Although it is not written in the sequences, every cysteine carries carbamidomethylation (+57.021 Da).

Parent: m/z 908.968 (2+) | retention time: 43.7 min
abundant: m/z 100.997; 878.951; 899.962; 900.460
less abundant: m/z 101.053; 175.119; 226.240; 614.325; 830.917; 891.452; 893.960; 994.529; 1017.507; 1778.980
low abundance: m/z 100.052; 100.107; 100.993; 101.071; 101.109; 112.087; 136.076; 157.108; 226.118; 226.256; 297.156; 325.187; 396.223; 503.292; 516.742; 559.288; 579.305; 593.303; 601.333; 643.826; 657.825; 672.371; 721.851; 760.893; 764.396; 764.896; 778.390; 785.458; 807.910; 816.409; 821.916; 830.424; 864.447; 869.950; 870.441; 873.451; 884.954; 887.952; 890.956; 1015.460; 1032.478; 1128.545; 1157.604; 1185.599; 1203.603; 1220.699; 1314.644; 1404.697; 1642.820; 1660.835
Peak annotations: none made
Match: not identified
Neutral mass: 1815.921 Da

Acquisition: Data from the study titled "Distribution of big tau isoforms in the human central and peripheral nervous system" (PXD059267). In terms of species, the sample is from Homo sapiens. The digesting enzyme was trypsin. Acquired on Orbitrap Exploris 480 with HCD.